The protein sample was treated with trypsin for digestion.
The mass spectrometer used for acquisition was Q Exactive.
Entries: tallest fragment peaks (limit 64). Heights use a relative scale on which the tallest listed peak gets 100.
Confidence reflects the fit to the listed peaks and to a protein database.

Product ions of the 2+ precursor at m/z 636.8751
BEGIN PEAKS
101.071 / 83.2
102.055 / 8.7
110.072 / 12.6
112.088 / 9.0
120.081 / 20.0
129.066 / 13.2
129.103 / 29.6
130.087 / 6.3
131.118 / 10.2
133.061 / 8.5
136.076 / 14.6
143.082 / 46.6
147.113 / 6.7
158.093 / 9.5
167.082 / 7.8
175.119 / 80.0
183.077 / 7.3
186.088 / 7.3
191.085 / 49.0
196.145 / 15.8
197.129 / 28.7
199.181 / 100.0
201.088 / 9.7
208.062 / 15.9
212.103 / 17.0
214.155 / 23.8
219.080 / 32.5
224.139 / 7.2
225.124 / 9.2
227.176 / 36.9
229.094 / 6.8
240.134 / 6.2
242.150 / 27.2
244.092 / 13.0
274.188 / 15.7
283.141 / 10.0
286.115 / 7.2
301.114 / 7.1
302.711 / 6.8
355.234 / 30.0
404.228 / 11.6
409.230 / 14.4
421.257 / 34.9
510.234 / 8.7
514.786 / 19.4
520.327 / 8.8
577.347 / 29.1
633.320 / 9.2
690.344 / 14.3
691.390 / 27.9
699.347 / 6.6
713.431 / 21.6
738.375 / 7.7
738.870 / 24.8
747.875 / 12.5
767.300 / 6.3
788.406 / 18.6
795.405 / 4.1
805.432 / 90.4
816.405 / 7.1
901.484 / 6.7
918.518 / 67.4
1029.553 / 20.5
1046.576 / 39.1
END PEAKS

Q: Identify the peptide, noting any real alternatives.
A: LLQINNGVFVR [confident]

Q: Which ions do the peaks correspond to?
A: a2 199.181, y7 805.432, imm Q 101.071, y1 175.119, y8 918.518, y9 1046.576, b2 227.176, y3 421.257, b3 355.234, y5 577.347, y6 691.390, int(LQ) 242.150, int(LQ-CO) 214.155, y9-NH3 1029.553, imm F 120.081, y7-NH3 788.406, y2 274.188, y3-NH3 404.228, y1-NH3 158.093, imm R-NH3 112.088, y4 520.327, int(NNG) 286.115, int(NN) 229.094, y8-NH3 901.484

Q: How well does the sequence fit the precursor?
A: The deviation from the calculated m/z of 636.8748 is +0.5 ppm.